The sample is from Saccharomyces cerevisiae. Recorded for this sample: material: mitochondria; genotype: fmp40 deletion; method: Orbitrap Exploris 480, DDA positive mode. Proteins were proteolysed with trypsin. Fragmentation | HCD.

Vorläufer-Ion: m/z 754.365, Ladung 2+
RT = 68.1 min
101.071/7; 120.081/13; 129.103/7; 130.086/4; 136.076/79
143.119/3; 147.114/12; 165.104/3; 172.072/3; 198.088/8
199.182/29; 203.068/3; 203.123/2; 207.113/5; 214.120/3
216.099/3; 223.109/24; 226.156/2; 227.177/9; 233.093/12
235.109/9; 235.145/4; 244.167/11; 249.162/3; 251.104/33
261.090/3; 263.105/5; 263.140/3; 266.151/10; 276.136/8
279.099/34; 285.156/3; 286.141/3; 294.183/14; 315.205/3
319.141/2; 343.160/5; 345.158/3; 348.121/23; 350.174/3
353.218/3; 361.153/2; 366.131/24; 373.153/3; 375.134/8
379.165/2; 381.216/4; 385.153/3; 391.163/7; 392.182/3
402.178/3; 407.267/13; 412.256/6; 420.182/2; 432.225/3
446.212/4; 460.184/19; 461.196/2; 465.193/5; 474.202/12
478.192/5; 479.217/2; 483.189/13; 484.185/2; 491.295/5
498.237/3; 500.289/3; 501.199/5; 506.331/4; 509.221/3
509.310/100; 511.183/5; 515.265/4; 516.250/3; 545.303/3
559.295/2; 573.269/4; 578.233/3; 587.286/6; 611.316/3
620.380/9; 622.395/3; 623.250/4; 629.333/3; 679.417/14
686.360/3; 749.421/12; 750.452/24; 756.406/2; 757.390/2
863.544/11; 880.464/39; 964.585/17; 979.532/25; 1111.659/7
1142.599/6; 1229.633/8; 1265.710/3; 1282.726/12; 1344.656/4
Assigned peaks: 147.114 y1 +K, 294.183 y2 +F, 407.267 y3 +L, 506.331 y4 +V, 620.380 y5 +N, 749.421 y6 +E, 880.464 y7 +M, 979.532 y8 +V, 1142.599 y9 +Y, 1229.633 y10 +S, 1344.656 y11 +D, 279.099 b2 +YD, 366.131 b3 +S, 129.103 y1-H2O, 130.086 y1-NH3, 432.225 y7-NH3++, 261.090 b2-H2O, 348.121 b3-H2O, 511.183 b4-H2O, 251.104 a2, 343.160 internal ENV, 350.174 internal SYV, 375.134 internal MEN, 474.202 internal VMEN, 120.081 imm F, 136.076 imm Y
Putative peptide: YDSYVMENVLFK (confidence 0.99)
Mods: none; Chemical formula: C70H102N14O21S; Monoisotopic mass: 1506.7065 Da; Protein match: Probable 2-methylcitrate dehydratase (PDH1, Q12428); Residues: 304-315; Organism: Saccharomyces cerevisiae; Residues whose order the peaks leave open: none